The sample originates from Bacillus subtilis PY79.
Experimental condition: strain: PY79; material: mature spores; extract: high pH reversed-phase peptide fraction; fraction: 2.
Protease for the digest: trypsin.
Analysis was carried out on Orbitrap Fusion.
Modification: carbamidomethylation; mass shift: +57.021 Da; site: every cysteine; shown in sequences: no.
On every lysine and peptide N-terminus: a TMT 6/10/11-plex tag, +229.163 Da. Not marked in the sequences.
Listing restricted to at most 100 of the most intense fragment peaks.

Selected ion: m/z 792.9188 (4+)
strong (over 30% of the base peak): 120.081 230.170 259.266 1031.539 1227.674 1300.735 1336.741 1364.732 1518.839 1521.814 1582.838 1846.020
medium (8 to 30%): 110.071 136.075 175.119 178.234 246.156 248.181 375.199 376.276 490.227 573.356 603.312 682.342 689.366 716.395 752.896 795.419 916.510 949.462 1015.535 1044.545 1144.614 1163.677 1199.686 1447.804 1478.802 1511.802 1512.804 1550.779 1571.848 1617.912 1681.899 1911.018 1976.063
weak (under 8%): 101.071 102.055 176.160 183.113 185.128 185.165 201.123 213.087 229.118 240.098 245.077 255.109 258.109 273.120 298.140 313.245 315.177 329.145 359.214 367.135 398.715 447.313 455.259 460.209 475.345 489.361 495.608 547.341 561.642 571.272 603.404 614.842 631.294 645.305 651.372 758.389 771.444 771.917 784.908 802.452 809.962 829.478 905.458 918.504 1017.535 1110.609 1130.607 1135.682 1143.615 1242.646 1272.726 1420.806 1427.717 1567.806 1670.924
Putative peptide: EQM(ox)VQRPLHFAVIDEVDSILIDEAR
Probability correct: 99%
Other candidates: none found
Monoisotopic mass: 3167.6488 Da
Mass error: -0.8 ppm
Intensity explained: 54%
Bonds covered: 17 of 24
Taxon: Bacillus subtilis
Labelled peaks: 101.071 is Imm-Q; 102.055 is Imm-E; 110.071 is Imm-H; 120.081 is Imm-F; 175.119 is y1; 230.170 is whole tag; 246.156 is y2; 359.214 is b1; 375.199 is y3; 490.227 is y4; 603.312 is y5; 716.395 is y6; 784.908 is y14-H2O²⁺; 829.478 is y7; 916.510 is y8; 1017.535 is b6; 1031.539 is y9; 1130.607 is y10; 1163.677 is b8-CH4SO; 1199.686 is a8; 1227.674 is b8; 1300.735 is b9-CH4SO; 1336.741 is a9; 1364.732 is b9; 1447.804 is b10-CH4SO; 1511.802 is b10; 1518.839 is b11-CH4SO; 1582.838 is b11; 1617.912 is b12-CH4SO; 1681.899 is b12; 1846.020 is b14-CH4SO